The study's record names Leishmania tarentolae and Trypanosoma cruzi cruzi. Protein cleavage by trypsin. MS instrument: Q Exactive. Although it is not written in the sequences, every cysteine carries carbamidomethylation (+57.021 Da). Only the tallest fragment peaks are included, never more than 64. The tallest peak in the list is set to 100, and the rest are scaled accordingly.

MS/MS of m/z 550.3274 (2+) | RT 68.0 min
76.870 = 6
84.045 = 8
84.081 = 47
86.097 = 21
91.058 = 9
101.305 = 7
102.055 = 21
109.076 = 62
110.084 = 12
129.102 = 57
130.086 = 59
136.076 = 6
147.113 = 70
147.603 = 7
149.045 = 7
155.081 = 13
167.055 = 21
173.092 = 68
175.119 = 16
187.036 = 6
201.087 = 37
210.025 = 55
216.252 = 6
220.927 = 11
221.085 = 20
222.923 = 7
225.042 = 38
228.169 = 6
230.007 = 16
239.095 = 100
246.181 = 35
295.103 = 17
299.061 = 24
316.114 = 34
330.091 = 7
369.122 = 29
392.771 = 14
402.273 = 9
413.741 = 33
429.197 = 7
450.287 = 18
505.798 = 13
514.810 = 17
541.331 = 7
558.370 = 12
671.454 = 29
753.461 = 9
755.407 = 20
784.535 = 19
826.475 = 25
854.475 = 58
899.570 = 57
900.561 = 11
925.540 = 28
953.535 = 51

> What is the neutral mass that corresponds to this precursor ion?
The neutral mass is 1098.640 Da, from (m/z − 1.00728) × 2.

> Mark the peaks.
147.113 (y1+) | 246.181 (y2+) | 402.273 (y4+) | 558.370 (y5+) | 671.454 (y6+) | 784.535 (y7+) | 392.771 (y7++) | 899.570 (y8+) | 450.287 (y8++) | 514.810 (y9++) | 201.087 (b2+) | 316.114 (b3+) | 429.197 (b4+) | 755.407 (b7+) | 854.475 (b8+) | 953.535 (b9+) | 129.102 (y1-H2O+) | 130.086 (y1-NH3+) | 228.169 (y2-H2O+) | 505.798 (y9-H2O++) | 173.092 (a2+) | 826.475 (a8+) | 925.540 (a9+) | 541.331 (precursor-H2O++) | 84.045 (imm(E-H2O)) | 84.081 (imm(K-NH3)) | 86.097 (imm(L/I)) | 102.055 (imm(E))

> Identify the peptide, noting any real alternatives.
AEDLIRGVVK
ID confidence: 99%
Not ruled out: none

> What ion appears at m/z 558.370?
For m/z 558.370, the assignment is y5+: the last 5 residues (RGVVK), charge 1+.